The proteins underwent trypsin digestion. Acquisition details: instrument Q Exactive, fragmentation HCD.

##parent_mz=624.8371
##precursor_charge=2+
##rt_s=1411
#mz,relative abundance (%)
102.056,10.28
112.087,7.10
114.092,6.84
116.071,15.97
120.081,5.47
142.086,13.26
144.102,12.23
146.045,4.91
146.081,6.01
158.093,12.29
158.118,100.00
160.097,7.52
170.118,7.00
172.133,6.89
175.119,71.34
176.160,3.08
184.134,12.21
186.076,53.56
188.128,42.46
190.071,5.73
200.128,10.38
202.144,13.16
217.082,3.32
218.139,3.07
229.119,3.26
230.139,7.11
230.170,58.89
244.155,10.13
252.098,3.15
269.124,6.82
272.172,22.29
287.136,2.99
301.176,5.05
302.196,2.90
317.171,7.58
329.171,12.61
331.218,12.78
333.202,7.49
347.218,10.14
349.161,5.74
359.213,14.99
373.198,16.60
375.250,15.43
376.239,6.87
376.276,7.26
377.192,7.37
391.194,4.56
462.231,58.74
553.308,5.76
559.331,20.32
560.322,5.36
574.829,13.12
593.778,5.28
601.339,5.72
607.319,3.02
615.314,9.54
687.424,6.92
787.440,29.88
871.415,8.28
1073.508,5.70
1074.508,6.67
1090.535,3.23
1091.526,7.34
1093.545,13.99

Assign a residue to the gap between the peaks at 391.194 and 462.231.
The separation is 71.037, consistent with alanine (A) at residue mass 71.037.

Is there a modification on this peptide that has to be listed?
Yes; a TMT 6/10/11-plex tag on the N-terminus and succinylation on K2.

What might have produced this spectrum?
(tmt)-TK(succ)IDASER, 90%

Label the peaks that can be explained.
y1 175.12, tag ion 230.17, y4 462.23, b4 787.44, b2 559.33, b1 331.22, y1-NH3 158.09, imm E 102.06, imm R-NH3 112.09, y3 391.19, y2-NH3 287.14